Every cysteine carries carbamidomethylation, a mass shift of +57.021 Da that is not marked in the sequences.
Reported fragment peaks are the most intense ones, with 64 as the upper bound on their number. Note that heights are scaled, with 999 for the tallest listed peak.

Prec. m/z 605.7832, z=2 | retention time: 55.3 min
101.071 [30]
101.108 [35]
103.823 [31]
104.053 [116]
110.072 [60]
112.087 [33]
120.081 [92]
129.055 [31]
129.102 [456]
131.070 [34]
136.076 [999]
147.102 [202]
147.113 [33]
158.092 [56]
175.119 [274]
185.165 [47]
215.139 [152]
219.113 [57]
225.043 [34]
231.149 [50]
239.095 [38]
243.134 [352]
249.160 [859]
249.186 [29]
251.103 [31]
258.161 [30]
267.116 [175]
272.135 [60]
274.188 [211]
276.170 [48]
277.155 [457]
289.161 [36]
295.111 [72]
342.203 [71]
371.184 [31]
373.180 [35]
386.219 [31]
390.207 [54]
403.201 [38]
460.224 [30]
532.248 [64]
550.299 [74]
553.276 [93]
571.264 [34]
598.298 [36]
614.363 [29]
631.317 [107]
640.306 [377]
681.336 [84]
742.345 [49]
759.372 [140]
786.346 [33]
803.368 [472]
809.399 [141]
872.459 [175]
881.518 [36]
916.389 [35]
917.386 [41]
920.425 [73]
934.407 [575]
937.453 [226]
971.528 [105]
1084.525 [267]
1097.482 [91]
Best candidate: LYMYSYTNR [very high, 99%]
Modified residues: none; Molecular formula: C55H79N13O16S; Precursor mass error: +2.5 ppm; Bonds covered: 8 of 8; From protein: Central apparatus associated protein C1a-34 (CHLRE_06g256450v5, Q45QX4); Residues: 141-149; Taxon: Chlamydomonas reinhardtii; Observed mass: 1209.552 Da
Fragment ions:
imm. M	104.05
imm. R-NH3	112.09
imm. Y	136.08
y1-NH3	158.09
y1	175.12
a2	249.16
internal YS	251.10
internal YM-CO	267.12
y2-NH3	272.14
b2	277.16
y2	289.16
internal YM	295.11
y3-NH3	373.18
y3	390.21
y4	553.28
b4	571.26
y5	640.31
y6-NH3	786.35
y6	803.37
y7-H2O	916.39
y7-NH3	917.39
y7	934.41
y8	1097.48

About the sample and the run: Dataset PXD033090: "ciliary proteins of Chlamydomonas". Sample origin: Chlamydomonas reinhardtii. Experimental condition: strain: 21gr (CC-1690, mt+); genotype: wild type; material: cilia. The protein sample was treated with trypsin for digestion. Peptides were fragmented with HCD and the spectra were recorded on Q Exactive HF.